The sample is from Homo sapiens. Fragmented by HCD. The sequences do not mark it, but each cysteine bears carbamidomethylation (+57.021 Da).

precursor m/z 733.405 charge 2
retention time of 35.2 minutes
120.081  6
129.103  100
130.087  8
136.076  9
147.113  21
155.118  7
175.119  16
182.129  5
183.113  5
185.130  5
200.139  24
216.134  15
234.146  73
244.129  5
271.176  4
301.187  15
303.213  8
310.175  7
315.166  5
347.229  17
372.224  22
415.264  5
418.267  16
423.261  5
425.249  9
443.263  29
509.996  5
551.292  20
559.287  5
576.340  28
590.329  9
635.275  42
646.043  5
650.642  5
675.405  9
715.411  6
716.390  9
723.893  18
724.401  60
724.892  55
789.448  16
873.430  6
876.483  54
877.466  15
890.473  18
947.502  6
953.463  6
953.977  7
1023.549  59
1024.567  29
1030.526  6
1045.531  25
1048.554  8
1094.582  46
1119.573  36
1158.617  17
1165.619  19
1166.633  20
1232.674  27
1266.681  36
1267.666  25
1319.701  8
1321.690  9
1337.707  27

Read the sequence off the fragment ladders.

The precursor ion (m/z 733.405, charge 2+) has a neutral mass of 1464.795 Da.

Reading from the C-terminal end, the y series starts at water plus a proton (19.018):
y1 147.113: +128.095 = K
y2 234.146: +87.033 = S
y3 347.229: +113.083 = L/I
y4 418.267: +71.038 = A
y6 576.340: +158.073 = a gap consistent with A + S, or G + T
y7 675.405: +99.065 = V
y8 789.448: +114.043 = N
y9 876.483: +87.035 = S
y10 1023.549: +147.066 = F
y11 1094.582: +71.033 = A
y12 1165.619: +71.037 = A
y13 1266.681: +101.062 = T
y14 1337.707: +71.026 = A
The whole peptide (MH+) lies 128.10 above the last y ion, matching K

Reading the b ions from the N-terminus, with a proton (1.007) as the start:
b2 200.139: +199.132 = a gap consistent with A + K
b3 301.187: +101.048 = T
b4 372.224: +71.037 = A
b5 443.263: +71.039 = A
b6 590.329: +147.066 = F
b? 890.473: +300.144 = a gap, left open
b? 947.502: +57.029 = G
b? 1048.554: +101.052 = T
b? 1119.573: +71.019 = A
b? 1232.674: +113.101 = L/I
b? 1319.701: +87.027 = S
Gap from the last b ion to MH+ - H2O: 128.09 = K

Assigned peptide KATAAFSNVGTAISK, theoretical mass 1464.794 Da. Note that the steps do not separate L from I.

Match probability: 0.99
Peak assignments: 147.113: y1; 234.146: y2; 347.229: y3; 418.267: y4; 576.340: y6; 675.405: y7; 789.448: y8; 876.483: y9; 1023.549: y10; 1094.582: y11; 1165.619: y12; 1266.681: y13; 1337.707: y14; 200.139: b2; 301.187: b3; 372.224: b4; 443.263: b5; 590.329: b6; 890.473: b9; 947.502: b10; 1048.554: b11; 1119.573: b12; 1232.674: b13; 1319.701: b14; 129.103: y1-18; 130.087: y1-17; 216.134: y2-18; 182.129: b2-18; 183.113: b2-17; 425.249: b5-18; 1030.526: b11-18; 551.292: b12-18^2; 415.264: a5; 724.401: p-18^2; 724.892: p-17^2; 185.130: int AI; 244.129: int ATA; 315.166: int ATAA; 120.081: Imm-F